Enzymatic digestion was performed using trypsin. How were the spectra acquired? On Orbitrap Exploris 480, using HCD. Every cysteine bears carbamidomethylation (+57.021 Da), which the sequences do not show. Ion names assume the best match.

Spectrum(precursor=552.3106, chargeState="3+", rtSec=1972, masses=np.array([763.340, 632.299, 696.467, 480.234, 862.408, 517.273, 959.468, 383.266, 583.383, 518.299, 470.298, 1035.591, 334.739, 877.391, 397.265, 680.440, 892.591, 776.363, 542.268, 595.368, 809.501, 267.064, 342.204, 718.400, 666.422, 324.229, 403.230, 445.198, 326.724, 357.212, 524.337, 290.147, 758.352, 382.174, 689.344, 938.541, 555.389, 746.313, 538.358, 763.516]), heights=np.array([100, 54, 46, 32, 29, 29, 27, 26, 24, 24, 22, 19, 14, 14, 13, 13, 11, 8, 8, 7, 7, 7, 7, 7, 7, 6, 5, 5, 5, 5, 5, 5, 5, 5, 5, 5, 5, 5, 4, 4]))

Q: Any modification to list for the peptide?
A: No, there is none to report.

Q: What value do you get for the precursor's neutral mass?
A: 1653.910 Da, obtained as 3 × (m/z − 1.00728).

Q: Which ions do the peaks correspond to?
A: y2 +DR = 290.147, y3 +L = 403.230, y4 +N = 517.273, y5 +D = 632.299, y6 +M = 763.340, y6 2+ = 382.174, y7 +V = 862.408, y8 +P = 959.468, y8 2+ = 480.234, b4 = 470.298, b5 +L = 583.383, b6 +L = 696.467, b7 2+ +P = 397.265, b8 +V = 892.591, y6-NH3 = 746.313, a5 = 555.389, int(LLP) = 324.229, int(DLL) = 342.204, int(LKD) = 357.212

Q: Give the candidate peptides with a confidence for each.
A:
1) LLKDLLPVMDNLDR (0.99)
Likely also present: ARAENFSLATLPETLALVHR/4 at m/z 553.06, with b5 = 542.268, y5 = 595.368, y7 = 809.501, y8 = 938.541, y9 = 1035.591